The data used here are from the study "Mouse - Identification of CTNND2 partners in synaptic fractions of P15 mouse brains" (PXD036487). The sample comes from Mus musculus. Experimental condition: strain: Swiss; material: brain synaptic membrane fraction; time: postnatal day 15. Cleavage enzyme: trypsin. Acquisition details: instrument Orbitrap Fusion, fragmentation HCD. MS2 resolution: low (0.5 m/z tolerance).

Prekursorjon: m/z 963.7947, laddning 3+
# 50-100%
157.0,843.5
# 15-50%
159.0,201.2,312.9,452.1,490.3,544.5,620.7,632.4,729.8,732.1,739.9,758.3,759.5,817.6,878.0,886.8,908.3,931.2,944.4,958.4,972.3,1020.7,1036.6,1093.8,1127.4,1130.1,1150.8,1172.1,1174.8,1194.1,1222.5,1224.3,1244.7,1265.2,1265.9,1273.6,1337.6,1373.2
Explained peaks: y10++ at 544.5, y14++ at 758.3, y16++ +GL at 843.5, y17++ +E at 908.3, y18++ +Q at 972.3, y19++ +E at 1036.6, y21++ +DL at 1150.8, y22++ +S at 1194.1, y23++ +T at 1244.7, y24++ +G at 1273.6, y25++ +E at 1337.6, y26++ +A at 1373.2, y1-H2O at 157.0
Candidate peptides:
#1 GSAEGTSDLEQEGLGEIEPTEIRGSTAR: probable, 90%
Protein: PHD and RING finger domain-containing protein 1 (Phrf1, A6H619)
Protein positions: 913-940
Species: Mus musculus
Measured neutral mass: 2888.362 Da